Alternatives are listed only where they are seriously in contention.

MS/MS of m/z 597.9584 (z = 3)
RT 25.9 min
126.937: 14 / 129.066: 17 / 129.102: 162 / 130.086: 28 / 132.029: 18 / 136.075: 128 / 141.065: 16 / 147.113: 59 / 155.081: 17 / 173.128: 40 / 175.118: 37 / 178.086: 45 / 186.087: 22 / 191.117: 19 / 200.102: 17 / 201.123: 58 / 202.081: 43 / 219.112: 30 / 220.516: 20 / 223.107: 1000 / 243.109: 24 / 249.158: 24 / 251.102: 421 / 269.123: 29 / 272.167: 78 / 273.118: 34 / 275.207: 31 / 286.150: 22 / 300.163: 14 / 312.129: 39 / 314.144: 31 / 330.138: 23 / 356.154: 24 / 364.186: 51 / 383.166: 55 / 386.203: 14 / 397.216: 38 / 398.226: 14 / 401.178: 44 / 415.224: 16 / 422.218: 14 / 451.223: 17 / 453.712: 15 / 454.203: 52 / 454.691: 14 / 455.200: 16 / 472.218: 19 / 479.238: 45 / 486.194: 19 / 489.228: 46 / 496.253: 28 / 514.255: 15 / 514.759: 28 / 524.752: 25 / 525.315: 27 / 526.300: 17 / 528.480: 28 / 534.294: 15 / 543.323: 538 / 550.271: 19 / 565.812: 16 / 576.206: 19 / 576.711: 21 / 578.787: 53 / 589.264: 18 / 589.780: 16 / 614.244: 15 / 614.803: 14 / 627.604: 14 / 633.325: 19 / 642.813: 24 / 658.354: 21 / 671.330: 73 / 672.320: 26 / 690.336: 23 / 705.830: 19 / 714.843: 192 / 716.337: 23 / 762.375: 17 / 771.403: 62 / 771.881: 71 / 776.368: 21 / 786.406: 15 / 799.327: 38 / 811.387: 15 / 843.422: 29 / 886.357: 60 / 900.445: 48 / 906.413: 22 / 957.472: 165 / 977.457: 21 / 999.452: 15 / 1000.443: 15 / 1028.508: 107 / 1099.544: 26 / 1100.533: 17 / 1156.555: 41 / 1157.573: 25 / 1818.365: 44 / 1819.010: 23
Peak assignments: 147.113 is y1 | 275.207 is y2 | 543.323 is y5 | 272.167 is y5++ | 658.354 is y6 | 786.406 is y8 | 843.422 is y9 | 422.218 is y9++ | 900.445 is y10 | 957.472 is y11 | 479.238 is y11++ | 1028.508 is y12 | 514.759 is y12++ | 1099.544 is y13 | 550.271 is y13++ | 1156.555 is y14 | 578.787 is y14++ | 642.813 is y16++ | 671.330 is y17++ | 714.843 is y18++ | 251.102 is b2 | 364.186 is b3 | 451.223 is b4 | 129.102 is y1-H2O | 130.086 is y1-NH3 | 526.300 is y5-NH3 | 705.830 is y18-H2O++ | 762.375 is y19-H2O++ | 223.107 is a2 | 129.066 is int GA | 155.081 is int PG | 173.128 is int LS-CO | 186.087 is int GGA | 200.102 is int AGA | 201.123 is int LS | 202.081 is int SGG | 243.109 is int GGAG | 269.123 is int PGN | 273.118 is int SGGA | 300.163 is int GNK | 397.216 is int PGNK | 136.075 is imm(Y)
Plausible peptides:
* SYLSGGAGAAGGGGADPGNKK | 0.99
Mods: none
Chemical formula: C74H118N24O28
Calculated mass: 1790.8547 Da
Precursor mass error: -0.8 ppm
Share of listed intensity explained: 72%
Bond coverage: 15 of 20
Source protein: Transcriptional repressor protein YY1 (YY1, P25490)
Residues whose order the peaks leave open: S1-Y2, G6-A7, G14-A15, P17-N19

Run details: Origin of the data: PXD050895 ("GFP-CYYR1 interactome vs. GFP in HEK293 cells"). Derived from Homo sapiens. enzyme=trypsin. Acquisition: HCD on Q Exactive HF-X.